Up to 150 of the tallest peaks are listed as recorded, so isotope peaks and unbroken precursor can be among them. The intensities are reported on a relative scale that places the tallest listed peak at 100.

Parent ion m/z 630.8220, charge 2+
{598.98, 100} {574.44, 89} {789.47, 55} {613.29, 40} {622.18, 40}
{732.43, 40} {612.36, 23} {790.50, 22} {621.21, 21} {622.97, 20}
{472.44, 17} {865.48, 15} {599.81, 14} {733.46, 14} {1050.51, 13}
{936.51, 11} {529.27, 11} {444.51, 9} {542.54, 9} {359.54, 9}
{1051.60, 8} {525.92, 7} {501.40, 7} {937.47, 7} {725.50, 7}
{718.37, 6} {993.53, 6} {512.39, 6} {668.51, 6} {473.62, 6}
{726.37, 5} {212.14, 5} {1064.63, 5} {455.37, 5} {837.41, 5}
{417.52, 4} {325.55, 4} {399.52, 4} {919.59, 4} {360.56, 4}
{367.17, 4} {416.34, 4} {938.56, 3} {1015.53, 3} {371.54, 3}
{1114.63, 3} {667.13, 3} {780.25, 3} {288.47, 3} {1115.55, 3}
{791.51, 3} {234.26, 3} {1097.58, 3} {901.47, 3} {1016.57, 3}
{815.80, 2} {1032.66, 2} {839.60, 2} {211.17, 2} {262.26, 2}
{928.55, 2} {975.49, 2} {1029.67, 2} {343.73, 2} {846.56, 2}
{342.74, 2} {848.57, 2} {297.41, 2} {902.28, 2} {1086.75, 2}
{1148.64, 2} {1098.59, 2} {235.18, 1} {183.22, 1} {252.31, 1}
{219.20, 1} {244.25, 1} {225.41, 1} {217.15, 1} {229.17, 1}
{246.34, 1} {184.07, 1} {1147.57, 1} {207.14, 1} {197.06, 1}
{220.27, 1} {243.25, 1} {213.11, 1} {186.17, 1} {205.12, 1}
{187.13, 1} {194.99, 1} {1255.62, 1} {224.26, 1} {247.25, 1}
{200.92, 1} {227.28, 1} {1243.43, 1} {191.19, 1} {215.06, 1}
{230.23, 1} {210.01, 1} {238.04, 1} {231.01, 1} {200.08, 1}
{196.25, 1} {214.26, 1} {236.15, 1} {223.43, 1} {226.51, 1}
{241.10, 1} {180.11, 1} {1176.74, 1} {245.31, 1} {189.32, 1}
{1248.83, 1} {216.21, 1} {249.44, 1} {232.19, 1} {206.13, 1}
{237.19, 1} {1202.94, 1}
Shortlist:
- LPNFGPGAM[+15.9949]NVK, uncertain
- LPNFGP[+15.9949]GAMNVK, uncertain
Protein match: NAD(P)H-quinone oxidoreductase chain 5 (ndhF, Q55429)
Protein positions: 476-487
Fragment annotation for the first candidate:
455.37	b4-NH3+
472.44	b4+
473.62	b4+ iso1
501.40	a5+
512.39	b5-NH3+
525.92	y10++
529.27	b5+
574.44	y11++
622.18	precursor-H2O++
732.43	y7+
733.46	y7+ iso1
789.47	y8+
790.50	y8+ iso1
901.47	b9+
902.28	b9+ iso1
936.51	y9+
937.47	y9+ iso1
1015.53	b10+
1016.57	b10+ iso1
1050.51	y10+
1051.60	y10+ iso1
1097.58	b11-NH3+
1098.59	b11-NH3+ iso1
1114.63	b11+

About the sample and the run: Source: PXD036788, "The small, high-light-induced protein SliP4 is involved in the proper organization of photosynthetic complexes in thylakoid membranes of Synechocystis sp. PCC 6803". The biological material was derived from Synechocystis sp. PCC 6803. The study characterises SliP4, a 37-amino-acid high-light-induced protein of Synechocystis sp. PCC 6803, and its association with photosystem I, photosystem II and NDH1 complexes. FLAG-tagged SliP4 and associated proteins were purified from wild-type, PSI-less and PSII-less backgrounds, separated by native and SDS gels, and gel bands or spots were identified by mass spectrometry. The proteins were cleaved with trypsin. Spectrometer: LTQ Orbitrap Velos. Fragment masses are of low resolution, good to about 0.5 m/z.